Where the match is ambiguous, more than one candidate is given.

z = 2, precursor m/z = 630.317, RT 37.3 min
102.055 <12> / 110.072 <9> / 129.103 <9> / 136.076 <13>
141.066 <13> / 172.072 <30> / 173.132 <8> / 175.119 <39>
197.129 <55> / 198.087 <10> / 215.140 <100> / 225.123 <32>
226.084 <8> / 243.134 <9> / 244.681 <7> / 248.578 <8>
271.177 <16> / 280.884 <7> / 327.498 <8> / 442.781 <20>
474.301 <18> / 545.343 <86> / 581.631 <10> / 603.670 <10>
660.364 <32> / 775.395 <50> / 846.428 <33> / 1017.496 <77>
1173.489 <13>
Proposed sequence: ELGNADDASVIR
Reliability: firm
PTMs: none
Chemical formula: C51H86N16O21
Observed mass: 1258.619 Da
Matched peaks:
m/z 102.055: a1+
m/z 172.072: int(GN)
m/z 175.119: y1+
m/z 215.140: a2+
m/z 225.123: b2-H2O+
m/z 243.134: b2+
m/z 271.177: y2-NH3+
m/z 474.301: y4+
m/z 545.343: y5+
m/z 660.364: y6+
m/z 775.395: y7+
m/z 846.428: y8+
m/z 1017.496: y10+

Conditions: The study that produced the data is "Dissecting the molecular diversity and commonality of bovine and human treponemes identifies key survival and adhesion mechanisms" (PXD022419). The sample: material: cell pellet. Digestion: trypsin. The peptides were measured on Q Exactive.